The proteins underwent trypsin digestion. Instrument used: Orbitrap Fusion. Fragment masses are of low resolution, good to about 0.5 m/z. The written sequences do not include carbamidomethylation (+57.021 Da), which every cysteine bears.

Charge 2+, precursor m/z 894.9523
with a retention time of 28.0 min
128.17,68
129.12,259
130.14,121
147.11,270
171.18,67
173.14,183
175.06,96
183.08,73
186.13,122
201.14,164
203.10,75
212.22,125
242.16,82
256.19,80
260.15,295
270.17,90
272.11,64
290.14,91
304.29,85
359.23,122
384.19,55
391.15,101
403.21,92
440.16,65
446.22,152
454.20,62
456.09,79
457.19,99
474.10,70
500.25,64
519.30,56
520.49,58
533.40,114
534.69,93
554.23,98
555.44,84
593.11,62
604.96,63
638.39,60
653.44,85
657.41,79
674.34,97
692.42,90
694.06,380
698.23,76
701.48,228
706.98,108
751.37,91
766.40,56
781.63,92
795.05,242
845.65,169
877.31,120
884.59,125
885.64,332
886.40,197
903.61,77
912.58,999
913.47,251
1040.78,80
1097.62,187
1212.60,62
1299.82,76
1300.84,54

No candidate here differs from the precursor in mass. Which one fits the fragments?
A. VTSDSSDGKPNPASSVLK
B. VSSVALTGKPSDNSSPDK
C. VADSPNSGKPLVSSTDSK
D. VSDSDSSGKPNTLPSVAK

Option A.

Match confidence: very strong
Peak identities:
129.12	y1-H2O
147.11	y1
173.14	a2
183.08	b2-H2O
201.14	b2
242.16	y2-H2O
260.15	y2 or a3
270.17	b3-H2O
359.23	y3
403.21	b4
446.22	y4
533.40	y5
674.34	b7-H2O
692.42	b7
694.06	y14^2+
701.48	y7
751.37	y15^2+
795.05	y16^2+
845.65	y17^2+
877.31	b9
885.64	precursor-H2O^2+
912.58	y9
913.47	y9 isotope
1040.78	y10
1097.62	y11
1212.60	y12
1299.82	y13
1300.84	y13 isotope